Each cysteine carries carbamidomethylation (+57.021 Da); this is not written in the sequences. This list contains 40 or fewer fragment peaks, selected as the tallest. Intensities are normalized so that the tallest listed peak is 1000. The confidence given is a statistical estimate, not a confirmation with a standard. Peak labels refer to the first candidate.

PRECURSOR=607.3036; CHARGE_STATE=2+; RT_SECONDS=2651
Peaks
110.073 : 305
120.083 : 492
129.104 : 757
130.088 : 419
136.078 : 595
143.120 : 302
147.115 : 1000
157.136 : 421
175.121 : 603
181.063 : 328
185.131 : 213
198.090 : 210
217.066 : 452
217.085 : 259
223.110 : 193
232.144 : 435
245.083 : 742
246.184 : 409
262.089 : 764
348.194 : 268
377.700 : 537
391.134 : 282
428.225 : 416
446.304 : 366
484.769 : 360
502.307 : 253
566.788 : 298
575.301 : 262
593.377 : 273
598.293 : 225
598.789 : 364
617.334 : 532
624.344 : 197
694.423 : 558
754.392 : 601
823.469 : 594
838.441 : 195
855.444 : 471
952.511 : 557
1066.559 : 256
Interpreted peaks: 147.115 (y1 +K), 246.184 (y2 +V), 446.304 (y4 +SL), 593.377 (y5 +F), 694.423 (y6 +T), 823.469 (y7 +E), 952.511 (y8 +E), 1066.559 (y9 +N), 262.089 (b2 +M(ox)N), 391.134 (b3 +E), 129.104 (y1-H2O), 130.088 (y1-NH3), 198.090 (b2-CH4SO), 575.301 (precursor-CH4SO++), 598.293 (precursor-H2O++), 598.789 (precursor-NH3++), 348.194 (internal FSL), 120.083 (Imm-F)
Candidates:
  M(ox)NEETFSLVK (prob. 0.99)
Modifications: oxidation on M1; Bonds covered: 8 of 9; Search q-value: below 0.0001; Order not fixed by the main ion series: S7-L8

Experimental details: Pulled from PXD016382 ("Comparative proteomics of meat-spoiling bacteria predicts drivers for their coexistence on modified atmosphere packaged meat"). Experimental condition: material: bacterial cells; medium: meat simulation medium; time: exponential growth phase. Proteins were proteolysed with trypsin. Data were collected with HCD fragmentation on Q Exactive HF-X.